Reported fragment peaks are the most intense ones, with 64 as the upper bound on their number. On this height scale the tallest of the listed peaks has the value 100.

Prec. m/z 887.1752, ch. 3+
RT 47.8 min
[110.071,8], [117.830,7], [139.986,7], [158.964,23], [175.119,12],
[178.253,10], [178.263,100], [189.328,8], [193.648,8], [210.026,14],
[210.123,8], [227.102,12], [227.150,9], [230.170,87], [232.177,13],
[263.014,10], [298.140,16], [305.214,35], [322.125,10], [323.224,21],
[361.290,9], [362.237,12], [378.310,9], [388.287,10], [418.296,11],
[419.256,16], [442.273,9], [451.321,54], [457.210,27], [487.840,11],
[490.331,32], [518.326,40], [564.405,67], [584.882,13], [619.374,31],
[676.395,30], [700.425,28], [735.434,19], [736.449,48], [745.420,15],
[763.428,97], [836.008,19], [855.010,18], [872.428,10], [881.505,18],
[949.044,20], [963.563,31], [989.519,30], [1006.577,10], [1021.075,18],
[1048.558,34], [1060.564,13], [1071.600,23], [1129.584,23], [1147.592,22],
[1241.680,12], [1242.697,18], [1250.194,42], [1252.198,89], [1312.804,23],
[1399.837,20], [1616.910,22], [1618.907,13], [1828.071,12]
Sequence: [+304.2071]-GGVTGSPEASISGSK[+304.2071]GDLK[+304.2071], probability 0.99
Modifications: a TMTpro tag on the N-terminus, a TMTpro tag on K15 and a TMTpro tag on K19
Bond coverage: 15 of 18
From protein: AHNAK nucleoprotein (Ahnak, E9Q616)
Organism: Mus musculus
Observed mass: 2658.504 Da
Ions assigned:
451.321: y1 +K[+304.2071]
564.405: y2 +L
736.449: y4 +GD
584.882: y5++ +K[+304.2071]
1312.804: y7 +GS
1399.837: y8 +S
700.425: y8++
836.008: y11++ +ASI
949.044: y13++ +PE
1021.075: y15++ +GS
1071.600: y16++ +T
362.237: b1 +[+304.2071]-G
419.256: b2 +G
518.326: b3 +V
619.374: b4 +T
676.395: b5 +G
763.428: b6 +S
989.519: b8 +PE
1060.564: b9 +A
1147.592: b10 +S
1048.558: b17++
745.420: b6-H2O
1129.584: b10-H2O
490.331: a3
735.434: a6
881.505: prec-NH3+++
227.102: internal PE
298.140: internal PEA
305.214: intact tag

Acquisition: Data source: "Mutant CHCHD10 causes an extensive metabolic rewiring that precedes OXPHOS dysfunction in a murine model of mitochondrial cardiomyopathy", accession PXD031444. This sample is of Mus musculus origin. Sample conditions: material: heart. Digest: trypsin. Instrument: Orbitrap Fusion Lumos (fragmentation by HCD).